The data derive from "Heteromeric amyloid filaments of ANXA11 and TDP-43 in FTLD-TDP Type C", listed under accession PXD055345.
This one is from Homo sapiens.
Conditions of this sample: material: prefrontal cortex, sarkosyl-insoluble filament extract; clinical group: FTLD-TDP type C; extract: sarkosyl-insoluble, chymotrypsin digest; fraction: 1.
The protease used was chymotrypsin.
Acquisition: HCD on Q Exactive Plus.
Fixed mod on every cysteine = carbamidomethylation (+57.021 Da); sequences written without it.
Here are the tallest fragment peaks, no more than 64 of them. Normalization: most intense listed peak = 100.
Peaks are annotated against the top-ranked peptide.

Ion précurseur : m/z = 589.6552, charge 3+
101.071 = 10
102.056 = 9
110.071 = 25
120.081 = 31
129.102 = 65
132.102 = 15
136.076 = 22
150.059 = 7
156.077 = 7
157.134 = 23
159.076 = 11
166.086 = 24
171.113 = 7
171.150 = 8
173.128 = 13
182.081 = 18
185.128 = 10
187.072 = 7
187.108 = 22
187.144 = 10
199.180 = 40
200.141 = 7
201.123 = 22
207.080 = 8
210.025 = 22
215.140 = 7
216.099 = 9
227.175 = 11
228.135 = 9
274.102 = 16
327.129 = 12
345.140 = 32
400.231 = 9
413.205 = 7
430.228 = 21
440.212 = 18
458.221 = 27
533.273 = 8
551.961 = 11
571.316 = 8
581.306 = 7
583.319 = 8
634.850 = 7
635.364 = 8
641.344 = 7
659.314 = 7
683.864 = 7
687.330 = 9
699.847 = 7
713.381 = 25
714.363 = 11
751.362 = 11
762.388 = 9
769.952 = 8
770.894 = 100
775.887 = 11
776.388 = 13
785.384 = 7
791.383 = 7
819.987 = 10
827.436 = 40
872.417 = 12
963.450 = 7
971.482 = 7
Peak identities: 770.894 [y14++]; 827.436 [y15++]; 199.180 [a2]; 110.071 [Imm-H]; 713.381 [y13++]; 132.102 [y1]; 872.417 [y8]; 551.961 [y15+++]; 227.175 [b2]; 762.388 [y14-NH3++]; 971.482 [y9]; 215.140 [y2-H2O]; 785.384 [y7]
Putative peptide: LLDNARIVSGSHDRTL (99%)
Mods: none; Elemental formula: C74H127N25O25; Share of listed intensity explained: 31%; Cleavages seen: 7 of 15; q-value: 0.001; Source protein: Autophagy-related protein 16-1 (ATG16L1, Q676U5); Residues: 417-432